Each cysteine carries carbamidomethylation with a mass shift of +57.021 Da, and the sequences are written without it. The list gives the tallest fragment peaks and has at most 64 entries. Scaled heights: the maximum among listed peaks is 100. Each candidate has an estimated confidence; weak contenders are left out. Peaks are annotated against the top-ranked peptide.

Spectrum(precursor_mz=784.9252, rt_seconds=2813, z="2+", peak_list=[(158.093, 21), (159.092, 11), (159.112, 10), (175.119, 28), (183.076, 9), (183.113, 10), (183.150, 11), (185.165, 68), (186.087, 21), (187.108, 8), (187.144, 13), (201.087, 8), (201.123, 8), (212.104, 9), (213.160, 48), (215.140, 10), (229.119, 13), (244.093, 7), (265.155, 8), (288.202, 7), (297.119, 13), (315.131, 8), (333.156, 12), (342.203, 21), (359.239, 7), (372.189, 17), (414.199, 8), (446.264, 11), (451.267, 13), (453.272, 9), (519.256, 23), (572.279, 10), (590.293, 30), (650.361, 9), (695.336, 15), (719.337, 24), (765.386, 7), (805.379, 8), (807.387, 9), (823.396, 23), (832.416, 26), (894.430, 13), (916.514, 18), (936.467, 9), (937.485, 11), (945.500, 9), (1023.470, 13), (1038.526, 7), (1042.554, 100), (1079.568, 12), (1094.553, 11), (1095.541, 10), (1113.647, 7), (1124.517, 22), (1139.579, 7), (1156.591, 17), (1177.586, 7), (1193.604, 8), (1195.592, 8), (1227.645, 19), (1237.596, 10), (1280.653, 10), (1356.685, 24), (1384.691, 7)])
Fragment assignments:
| m/z | ion |
|---|---|
| 372.189 | y4 |
| 519.256 | y5 +F |
| 590.293 | y6 +A |
| 719.337 | y7 +E |
| 832.416 | y8 +L |
| 945.500 | y9 +L |
| 1042.554 | y10 +P |
| 1156.591 | y11 +N |
| 1227.645 | y12 +A |
| 1356.685 | y13 +E |
| 213.160 | b2 +IV |
| 342.203 | b3 +E |
| 201.123 | y2-NH3 |
| 1139.579 | y11-NH3 |
| 185.165 | a2 |
| 158.093 | internal AN-CO |
| 183.076 | internal EA-H2O |
| 186.087 | internal AN |
| 201.087 | internal EA |
| 212.104 | internal NP |
| 229.119 | internal VE |
| 297.119 | internal EAN-H2O |
| 315.131 | internal EAN |
| 414.199 | internal VEAN |
| 453.272 | internal PLLE |
Assignment: IVEANPLLEAFGN(-nh3)AK - about even

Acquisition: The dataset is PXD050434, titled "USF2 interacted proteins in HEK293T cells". The sample was taken from Homo sapiens. Conditions of this sample: strain: HEK293T; material: cells; genotype: overexpression of GFP-USF2; treatment: GFP-Trap pull-down (bait GFP-USF2); extract: GFP-Trap eluate. The digest was prepared with trypsin. For these measurements the instrument was Orbitrap Exploris 240 and fragmentation was done by HCD.